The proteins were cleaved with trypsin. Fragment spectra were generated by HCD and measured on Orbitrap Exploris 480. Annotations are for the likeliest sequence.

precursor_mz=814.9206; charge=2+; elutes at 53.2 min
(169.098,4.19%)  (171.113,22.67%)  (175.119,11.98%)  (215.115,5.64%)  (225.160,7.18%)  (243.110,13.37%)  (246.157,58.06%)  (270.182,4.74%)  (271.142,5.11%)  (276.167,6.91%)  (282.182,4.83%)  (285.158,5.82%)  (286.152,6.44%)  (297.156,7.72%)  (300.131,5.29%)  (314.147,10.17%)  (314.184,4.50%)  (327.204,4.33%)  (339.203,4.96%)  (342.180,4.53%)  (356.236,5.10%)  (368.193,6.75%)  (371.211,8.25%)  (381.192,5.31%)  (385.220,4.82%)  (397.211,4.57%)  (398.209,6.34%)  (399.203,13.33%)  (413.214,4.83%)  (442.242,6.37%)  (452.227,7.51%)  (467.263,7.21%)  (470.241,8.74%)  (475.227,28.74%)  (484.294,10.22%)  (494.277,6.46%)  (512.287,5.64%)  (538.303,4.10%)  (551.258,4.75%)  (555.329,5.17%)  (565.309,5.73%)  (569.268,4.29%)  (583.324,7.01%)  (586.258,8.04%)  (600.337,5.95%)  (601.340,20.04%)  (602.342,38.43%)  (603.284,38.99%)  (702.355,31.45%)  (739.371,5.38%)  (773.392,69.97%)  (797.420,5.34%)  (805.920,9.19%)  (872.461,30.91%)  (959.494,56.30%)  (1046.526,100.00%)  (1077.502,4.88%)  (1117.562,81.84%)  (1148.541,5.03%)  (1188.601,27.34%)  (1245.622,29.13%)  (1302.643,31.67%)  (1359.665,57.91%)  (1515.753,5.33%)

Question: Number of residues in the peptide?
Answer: Number of residues: 19.

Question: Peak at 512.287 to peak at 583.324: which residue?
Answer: The gap equals 71.037 and corresponds to alanine (A), which has a residue mass of 71.037.

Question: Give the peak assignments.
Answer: 171.113 (b2+), 175.119 (y1+), 243.110 (internal QGG), 246.157 (y2+), 270.182 (b3+), 271.142 (internal GVGG), 285.158 (internal VQG), 327.204 (b4+), 342.180 (internal VQGG), 475.227 (y5+), 494.277 (b7-H2O+), 512.287 (b7+), 555.329 (a8+), 565.309 (b8-H2O+), 583.324 (b8+), 586.258 (y6-NH3+), 603.284 (y6+), 702.355 (y7+), 739.371 (b10-H2O+), 773.392 (y8+), 805.920 (precursor-H2O++), 872.461 (y9+), 959.494 (y10+), 1046.526 (y11+), 1117.562 (y12+), 1188.601 (y13+), 1245.622 (y14+), 1302.643 (y15+), 1359.665 (y16+), 1515.753 (y18+)

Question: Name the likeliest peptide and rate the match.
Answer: IGVGGGAASSVAVQGGDAR (high)

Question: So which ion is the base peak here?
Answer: Ion: y11+. m/z: 1046.526. Corresponds to the last 11 residues (SSVAVQGGDAR), charge 1+.

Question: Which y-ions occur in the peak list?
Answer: y1, y2, y5, y6, y7, y8, y9, y10, y11, y12, y13, y14, y15, y16 and y18.